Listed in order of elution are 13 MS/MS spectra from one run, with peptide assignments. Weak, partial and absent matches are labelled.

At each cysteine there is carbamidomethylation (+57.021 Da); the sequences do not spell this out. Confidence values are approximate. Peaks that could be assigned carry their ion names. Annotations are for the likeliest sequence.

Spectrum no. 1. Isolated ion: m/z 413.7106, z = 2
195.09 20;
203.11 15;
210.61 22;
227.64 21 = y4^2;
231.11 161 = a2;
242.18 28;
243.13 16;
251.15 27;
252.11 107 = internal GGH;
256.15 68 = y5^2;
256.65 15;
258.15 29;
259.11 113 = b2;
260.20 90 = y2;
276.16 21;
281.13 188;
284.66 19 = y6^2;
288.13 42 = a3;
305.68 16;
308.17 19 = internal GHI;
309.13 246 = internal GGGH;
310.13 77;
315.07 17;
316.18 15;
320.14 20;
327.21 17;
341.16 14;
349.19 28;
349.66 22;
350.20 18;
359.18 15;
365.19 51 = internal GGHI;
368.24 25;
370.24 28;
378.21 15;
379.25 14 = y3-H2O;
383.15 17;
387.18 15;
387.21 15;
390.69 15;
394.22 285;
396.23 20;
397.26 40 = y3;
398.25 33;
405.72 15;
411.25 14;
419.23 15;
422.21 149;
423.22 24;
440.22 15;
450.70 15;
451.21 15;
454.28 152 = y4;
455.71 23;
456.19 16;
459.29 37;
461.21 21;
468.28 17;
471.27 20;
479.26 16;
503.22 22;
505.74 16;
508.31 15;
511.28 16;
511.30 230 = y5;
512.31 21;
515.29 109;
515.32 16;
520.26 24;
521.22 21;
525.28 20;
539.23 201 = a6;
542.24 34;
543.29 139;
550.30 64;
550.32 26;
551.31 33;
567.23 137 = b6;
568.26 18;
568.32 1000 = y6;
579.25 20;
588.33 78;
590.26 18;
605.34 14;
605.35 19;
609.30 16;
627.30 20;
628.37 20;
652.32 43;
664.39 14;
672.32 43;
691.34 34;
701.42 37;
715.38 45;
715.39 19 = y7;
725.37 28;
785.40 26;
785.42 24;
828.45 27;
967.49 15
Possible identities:
* [-18.0106]-EFGGGHIK: 0.75

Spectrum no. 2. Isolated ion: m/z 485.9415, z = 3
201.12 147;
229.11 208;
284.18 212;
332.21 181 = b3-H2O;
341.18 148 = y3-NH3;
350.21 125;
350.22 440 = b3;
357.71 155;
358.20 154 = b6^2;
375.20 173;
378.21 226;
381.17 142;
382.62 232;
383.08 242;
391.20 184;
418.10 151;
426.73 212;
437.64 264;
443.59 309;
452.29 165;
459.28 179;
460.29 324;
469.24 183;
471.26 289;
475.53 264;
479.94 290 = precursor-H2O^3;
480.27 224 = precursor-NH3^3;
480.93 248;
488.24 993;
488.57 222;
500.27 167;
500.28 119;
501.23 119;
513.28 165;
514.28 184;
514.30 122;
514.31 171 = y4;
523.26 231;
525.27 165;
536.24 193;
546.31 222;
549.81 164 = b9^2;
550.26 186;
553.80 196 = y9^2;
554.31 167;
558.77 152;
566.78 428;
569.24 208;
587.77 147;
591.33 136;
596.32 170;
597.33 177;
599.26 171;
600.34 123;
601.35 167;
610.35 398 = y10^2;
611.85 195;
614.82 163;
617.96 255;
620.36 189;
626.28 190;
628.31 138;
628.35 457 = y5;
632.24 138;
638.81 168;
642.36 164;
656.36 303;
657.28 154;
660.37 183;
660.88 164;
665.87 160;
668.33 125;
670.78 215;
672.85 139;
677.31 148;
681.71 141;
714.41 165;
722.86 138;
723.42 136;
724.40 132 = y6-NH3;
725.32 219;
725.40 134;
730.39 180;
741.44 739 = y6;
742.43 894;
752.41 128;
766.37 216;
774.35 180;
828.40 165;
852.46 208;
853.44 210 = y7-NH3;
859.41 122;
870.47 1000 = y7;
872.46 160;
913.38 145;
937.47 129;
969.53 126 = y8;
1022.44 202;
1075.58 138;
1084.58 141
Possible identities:
* HVLHVQ[+0.9840]LNRPNK: 0.80
* HVLHVQLN[+0.9840]RPNK: 0.10
Same sequence; the site is what is uncertain.
Source protein: Delta(3,5)-Delta(2,4)-dienoyl-CoA isomerase, mitochondrial (ECH1, Q13011)

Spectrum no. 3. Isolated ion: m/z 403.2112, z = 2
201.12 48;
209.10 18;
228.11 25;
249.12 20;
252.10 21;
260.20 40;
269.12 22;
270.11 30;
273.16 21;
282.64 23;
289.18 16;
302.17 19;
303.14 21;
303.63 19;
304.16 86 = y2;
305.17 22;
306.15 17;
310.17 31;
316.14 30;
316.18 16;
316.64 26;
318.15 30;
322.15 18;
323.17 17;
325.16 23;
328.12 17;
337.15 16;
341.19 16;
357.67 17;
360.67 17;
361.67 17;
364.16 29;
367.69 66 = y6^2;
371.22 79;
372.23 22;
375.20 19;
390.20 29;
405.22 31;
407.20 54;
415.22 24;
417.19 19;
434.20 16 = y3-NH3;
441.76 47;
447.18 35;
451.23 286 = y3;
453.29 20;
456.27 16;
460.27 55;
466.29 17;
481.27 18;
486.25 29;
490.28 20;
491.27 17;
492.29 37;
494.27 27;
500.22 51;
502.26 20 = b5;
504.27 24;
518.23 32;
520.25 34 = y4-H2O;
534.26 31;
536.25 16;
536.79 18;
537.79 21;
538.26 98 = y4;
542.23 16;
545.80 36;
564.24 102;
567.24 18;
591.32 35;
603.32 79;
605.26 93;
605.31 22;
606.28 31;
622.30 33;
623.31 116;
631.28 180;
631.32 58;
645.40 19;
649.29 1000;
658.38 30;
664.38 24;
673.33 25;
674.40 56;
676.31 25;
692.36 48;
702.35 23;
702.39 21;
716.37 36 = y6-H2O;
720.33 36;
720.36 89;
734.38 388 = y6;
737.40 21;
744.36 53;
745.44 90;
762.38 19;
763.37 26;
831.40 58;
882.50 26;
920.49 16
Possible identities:
* ALT[-18.0106]SFER: 0.85
Cleavages seen: 4 of 6; Source protein: Trifunctional enzyme subunit alpha, mitochondrial (HADHA, P40939)

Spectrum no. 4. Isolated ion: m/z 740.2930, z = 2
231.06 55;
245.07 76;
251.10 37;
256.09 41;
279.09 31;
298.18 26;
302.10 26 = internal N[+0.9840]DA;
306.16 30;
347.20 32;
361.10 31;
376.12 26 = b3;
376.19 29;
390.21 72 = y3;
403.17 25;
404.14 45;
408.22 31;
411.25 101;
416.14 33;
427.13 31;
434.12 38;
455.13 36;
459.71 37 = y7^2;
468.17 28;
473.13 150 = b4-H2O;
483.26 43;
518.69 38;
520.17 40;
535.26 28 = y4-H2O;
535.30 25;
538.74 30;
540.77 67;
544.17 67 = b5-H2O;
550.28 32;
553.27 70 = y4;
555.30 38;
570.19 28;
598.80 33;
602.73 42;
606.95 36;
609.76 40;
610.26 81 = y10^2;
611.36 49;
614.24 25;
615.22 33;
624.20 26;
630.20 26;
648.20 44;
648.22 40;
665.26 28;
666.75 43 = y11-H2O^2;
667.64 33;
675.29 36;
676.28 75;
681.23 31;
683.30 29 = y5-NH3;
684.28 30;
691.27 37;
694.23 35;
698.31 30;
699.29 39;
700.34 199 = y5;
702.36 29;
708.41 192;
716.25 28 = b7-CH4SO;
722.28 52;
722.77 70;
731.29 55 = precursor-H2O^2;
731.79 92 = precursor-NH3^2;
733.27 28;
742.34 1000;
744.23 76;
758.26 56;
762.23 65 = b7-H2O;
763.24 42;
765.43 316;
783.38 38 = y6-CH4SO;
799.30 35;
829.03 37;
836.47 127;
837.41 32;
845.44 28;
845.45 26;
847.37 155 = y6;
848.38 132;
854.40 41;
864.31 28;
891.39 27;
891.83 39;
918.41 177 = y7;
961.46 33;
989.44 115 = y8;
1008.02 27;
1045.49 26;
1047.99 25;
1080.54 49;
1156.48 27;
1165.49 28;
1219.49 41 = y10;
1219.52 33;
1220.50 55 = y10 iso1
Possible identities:
* EMN[+0.9840]DAAM[+15.9949]FYTNR: 0.98
Cleavages seen: 8 of 11; Source protein: Adenylyl cyclase-associated protein 1 (CAP1, Q01518)

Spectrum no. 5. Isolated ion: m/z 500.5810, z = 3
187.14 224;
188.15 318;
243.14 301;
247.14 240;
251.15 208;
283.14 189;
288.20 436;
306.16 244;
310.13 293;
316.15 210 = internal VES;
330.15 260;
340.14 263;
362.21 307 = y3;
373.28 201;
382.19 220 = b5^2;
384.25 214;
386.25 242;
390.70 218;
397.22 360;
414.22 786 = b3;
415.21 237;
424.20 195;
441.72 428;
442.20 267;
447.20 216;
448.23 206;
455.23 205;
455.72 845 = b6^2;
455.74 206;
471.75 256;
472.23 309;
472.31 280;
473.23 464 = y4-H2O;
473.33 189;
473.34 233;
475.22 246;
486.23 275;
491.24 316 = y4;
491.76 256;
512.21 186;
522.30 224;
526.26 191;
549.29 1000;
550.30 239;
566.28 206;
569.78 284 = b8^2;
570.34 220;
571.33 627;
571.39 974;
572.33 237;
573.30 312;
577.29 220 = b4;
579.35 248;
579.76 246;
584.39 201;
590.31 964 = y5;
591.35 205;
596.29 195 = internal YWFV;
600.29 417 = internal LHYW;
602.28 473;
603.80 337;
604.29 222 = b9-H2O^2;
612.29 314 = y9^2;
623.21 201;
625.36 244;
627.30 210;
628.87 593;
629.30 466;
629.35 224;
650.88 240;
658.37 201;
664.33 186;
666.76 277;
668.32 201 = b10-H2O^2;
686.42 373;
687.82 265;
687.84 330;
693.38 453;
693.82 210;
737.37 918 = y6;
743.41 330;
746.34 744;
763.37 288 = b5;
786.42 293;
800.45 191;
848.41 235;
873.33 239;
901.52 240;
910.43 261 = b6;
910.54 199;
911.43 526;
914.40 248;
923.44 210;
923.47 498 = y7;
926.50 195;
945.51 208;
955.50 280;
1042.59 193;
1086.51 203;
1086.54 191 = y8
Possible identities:
* [+26.0157]-HLHYWFVESQK: 0.80

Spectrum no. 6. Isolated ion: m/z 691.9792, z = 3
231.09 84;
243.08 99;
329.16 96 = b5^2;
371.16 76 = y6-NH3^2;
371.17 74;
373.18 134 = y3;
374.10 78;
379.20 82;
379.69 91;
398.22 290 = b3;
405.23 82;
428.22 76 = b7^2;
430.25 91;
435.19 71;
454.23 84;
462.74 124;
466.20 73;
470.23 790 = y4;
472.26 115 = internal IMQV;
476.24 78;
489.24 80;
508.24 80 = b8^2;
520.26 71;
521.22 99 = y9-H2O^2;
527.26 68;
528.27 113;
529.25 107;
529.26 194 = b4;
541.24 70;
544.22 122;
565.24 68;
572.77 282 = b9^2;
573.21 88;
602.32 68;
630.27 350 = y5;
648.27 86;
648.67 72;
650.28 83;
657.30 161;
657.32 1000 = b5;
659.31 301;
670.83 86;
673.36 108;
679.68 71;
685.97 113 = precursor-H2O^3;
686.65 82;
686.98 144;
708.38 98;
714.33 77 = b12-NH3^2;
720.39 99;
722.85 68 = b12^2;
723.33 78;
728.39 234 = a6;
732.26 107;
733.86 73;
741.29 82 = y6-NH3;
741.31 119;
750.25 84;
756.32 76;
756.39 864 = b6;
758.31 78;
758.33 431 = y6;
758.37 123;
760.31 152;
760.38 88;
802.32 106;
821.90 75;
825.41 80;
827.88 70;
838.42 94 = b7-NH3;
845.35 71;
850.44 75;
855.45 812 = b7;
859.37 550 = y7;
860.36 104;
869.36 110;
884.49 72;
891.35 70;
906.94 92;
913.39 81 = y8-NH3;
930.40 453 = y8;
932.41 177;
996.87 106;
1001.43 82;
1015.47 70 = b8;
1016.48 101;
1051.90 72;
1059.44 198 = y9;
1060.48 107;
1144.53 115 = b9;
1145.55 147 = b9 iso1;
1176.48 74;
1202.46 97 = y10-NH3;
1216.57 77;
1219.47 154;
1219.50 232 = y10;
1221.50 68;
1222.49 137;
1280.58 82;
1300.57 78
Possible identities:
* HFIMQVVCEATQCPDT[-18.0106]R: 0.50
* HFIMQVVCEATQCPD[-18.0106]TR: 0.40
Same sequence; the site is what is uncertain.
Source protein: Importin subunit beta-1 (KPNB1, Q14974)

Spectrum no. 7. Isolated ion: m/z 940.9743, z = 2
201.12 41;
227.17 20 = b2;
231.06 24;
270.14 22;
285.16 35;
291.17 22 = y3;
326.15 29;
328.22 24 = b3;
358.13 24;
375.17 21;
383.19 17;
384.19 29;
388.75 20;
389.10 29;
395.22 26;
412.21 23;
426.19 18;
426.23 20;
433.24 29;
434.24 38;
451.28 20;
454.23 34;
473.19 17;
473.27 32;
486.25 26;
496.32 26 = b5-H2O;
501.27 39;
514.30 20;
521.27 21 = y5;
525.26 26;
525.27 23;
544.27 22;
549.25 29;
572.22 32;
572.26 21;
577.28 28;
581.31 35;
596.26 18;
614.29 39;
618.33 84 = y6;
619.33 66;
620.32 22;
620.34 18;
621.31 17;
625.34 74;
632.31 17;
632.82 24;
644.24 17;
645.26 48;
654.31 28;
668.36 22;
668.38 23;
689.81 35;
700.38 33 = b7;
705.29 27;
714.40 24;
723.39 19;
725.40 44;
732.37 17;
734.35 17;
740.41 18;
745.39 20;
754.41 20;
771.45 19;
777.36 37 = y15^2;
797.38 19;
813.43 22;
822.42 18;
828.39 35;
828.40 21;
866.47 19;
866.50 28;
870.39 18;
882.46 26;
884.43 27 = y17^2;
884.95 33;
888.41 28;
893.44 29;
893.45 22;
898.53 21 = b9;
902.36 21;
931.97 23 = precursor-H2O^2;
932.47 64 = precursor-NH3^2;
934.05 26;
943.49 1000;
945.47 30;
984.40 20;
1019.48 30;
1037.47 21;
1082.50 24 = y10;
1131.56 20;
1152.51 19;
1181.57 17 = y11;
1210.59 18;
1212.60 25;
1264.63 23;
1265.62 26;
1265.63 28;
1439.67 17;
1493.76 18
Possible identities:
* LITSVADVVNNDPMVGSK and a sodium ion in place of a proton (+21.982 Da), position not fixed by the fragments: 0.30

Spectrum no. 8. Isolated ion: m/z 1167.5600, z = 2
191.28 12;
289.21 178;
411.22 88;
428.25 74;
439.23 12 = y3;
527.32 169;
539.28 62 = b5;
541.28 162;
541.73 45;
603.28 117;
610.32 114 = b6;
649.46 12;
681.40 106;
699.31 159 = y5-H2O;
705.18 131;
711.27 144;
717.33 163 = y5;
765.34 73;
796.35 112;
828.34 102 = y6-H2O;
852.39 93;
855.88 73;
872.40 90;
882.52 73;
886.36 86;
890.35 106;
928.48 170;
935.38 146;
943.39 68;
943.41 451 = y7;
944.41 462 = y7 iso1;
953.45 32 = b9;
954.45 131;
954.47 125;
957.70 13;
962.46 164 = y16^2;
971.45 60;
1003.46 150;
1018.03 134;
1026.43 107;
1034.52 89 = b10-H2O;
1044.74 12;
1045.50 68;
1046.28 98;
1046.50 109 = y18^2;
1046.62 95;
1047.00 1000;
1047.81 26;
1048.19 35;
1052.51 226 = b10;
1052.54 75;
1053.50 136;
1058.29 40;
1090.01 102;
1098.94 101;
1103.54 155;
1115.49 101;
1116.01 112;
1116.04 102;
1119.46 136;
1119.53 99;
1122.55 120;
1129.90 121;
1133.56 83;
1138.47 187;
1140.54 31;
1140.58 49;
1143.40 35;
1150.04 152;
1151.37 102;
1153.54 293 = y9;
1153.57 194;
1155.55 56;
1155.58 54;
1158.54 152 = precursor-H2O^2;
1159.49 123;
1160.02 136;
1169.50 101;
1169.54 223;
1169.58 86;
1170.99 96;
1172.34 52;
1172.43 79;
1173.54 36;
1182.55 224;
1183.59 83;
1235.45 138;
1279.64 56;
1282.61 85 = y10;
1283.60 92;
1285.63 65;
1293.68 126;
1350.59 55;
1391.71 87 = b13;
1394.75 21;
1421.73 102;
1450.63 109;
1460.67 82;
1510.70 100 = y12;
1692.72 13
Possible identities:
* IEPAQAVDEVEPLPEDYYTR: 0.99
Cleavages seen: 11 of 19; Source protein: Dynactin subunit 4 (DCTN4, Q9UJW0)

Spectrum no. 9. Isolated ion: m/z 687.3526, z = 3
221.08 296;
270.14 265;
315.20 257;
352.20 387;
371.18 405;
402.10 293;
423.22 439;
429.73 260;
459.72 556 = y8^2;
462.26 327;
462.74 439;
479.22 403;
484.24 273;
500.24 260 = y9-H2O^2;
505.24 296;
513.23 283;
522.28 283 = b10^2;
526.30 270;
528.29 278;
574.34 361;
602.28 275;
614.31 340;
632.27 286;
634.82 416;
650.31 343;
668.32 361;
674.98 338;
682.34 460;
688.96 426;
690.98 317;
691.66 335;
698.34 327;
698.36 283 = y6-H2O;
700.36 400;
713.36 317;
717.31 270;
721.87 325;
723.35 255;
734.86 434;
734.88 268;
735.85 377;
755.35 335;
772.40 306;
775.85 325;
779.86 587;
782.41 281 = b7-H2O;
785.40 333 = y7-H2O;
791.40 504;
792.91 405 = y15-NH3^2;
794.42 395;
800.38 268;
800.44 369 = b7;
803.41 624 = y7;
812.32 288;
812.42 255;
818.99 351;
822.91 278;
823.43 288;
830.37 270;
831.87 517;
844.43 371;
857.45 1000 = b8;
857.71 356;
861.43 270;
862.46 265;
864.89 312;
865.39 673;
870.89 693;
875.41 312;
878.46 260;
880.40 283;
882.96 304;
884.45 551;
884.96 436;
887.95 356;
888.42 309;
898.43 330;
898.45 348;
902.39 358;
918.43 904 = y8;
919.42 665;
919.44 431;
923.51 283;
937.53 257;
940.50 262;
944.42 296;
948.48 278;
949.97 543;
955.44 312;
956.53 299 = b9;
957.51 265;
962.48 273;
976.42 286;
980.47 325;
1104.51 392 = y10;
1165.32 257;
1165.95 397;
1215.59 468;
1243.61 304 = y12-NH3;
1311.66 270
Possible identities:
* KLGCEVLGVSVDSQFTHLA: 0.65

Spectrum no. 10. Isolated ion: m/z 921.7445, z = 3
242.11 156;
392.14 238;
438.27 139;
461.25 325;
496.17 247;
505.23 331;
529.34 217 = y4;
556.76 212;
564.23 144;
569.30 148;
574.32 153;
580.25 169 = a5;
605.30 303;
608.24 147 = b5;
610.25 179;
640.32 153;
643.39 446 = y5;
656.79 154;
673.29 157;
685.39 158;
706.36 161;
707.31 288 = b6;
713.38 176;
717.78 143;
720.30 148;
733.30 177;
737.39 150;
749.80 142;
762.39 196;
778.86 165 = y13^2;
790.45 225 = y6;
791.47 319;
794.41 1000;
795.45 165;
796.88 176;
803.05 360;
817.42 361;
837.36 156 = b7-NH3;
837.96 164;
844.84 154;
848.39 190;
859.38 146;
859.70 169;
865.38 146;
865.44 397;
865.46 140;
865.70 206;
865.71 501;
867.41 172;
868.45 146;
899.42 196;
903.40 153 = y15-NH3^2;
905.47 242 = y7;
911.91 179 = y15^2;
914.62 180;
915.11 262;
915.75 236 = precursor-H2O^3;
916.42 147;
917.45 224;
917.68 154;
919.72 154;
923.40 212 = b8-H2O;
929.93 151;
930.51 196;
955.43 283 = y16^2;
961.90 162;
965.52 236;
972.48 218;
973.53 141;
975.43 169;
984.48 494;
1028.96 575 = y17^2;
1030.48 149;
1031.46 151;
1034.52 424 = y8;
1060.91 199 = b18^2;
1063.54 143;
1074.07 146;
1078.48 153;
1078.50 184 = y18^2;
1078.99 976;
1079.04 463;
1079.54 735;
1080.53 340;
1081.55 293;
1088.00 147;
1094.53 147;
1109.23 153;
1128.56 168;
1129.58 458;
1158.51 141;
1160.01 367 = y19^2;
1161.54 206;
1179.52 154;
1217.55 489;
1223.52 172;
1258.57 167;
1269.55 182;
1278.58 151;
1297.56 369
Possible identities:
* GLCNYVFSEHCGAAYEDFNIQLR: 0.99
Cleavages seen: 11 of 22; Source protein: Mucin-5AC (MUC5AC, P98088)

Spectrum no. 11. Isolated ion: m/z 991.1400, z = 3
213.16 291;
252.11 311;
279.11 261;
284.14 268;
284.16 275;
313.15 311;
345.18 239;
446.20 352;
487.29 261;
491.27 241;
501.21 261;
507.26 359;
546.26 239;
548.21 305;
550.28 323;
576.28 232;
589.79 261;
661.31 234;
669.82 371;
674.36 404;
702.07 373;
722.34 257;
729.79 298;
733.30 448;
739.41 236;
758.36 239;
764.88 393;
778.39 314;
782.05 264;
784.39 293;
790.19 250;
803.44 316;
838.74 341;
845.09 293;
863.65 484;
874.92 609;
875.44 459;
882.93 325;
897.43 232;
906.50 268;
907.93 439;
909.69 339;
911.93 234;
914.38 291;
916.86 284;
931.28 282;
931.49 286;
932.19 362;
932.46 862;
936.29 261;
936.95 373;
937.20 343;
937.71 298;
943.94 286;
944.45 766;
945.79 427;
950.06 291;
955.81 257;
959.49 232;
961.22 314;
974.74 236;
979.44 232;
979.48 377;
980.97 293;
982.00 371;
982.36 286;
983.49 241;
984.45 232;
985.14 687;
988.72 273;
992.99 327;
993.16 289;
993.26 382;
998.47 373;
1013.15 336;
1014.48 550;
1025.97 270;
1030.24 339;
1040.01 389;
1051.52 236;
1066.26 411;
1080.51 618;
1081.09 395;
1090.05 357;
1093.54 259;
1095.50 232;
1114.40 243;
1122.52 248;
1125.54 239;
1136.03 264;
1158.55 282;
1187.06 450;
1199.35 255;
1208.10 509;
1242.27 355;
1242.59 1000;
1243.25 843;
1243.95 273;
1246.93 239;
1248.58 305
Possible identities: unknown

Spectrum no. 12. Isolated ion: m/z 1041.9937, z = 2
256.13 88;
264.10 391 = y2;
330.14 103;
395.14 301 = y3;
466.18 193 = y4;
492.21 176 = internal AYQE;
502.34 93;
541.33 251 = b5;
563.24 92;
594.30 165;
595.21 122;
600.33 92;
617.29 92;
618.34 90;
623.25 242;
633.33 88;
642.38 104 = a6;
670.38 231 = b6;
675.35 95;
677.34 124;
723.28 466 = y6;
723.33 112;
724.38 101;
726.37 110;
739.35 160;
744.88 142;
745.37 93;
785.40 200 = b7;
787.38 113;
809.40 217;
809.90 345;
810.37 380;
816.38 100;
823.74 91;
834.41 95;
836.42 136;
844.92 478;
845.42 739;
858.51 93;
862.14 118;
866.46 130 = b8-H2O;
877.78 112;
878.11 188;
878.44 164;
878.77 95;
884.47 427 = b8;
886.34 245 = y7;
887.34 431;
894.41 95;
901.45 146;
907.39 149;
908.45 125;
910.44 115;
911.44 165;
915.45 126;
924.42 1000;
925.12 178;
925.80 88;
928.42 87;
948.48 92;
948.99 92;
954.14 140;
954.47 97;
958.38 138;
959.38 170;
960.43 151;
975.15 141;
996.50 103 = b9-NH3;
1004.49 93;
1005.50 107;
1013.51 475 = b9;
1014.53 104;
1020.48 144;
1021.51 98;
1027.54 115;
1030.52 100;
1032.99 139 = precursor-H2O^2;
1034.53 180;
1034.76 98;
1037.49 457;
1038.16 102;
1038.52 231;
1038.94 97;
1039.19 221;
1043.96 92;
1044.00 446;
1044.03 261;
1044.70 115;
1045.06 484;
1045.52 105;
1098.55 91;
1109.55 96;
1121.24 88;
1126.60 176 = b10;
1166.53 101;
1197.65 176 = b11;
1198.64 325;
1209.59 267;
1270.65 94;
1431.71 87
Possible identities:
* LVVTQEDVELAYQEAMMN: 0.99
Cleavages seen: 11 of 17; Source protein: Selenide, water dikinase 1 (SEPHS1, P49903)

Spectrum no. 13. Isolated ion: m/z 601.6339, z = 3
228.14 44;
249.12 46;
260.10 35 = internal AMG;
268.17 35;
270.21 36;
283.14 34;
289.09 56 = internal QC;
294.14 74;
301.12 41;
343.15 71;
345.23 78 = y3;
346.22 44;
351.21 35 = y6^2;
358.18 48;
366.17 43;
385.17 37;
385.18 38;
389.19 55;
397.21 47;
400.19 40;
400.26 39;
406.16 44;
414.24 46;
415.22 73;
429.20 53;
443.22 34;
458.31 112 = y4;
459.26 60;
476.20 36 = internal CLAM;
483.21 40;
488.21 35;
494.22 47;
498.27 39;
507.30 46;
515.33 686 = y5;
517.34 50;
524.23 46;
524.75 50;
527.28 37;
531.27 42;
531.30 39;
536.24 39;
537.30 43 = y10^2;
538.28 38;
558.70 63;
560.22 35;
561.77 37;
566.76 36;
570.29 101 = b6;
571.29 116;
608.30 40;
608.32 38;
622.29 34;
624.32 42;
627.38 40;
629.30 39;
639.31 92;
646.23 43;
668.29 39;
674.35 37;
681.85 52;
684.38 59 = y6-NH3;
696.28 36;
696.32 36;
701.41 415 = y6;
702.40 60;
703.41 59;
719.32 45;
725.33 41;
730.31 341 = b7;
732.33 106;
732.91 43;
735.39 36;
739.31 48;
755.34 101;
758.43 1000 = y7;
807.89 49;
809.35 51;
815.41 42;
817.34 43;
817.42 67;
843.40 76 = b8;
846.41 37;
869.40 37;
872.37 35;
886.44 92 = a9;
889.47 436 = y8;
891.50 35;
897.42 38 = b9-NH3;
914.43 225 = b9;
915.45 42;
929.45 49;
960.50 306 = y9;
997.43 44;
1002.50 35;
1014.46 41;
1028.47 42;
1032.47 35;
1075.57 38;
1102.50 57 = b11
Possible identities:
* LGN[+0.9840]GVQCLAMGWGLLGR: 0.95
Cleavages seen: 9 of 16; Source protein: Neutrophil elastase (ELANE, P08246)

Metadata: Origin (species): Homo sapiens. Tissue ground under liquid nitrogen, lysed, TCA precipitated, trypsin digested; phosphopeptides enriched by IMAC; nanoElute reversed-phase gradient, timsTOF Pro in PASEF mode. Conditions of this sample: material: esophagogastric junction tissue. Protein digestion was performed with trypsin.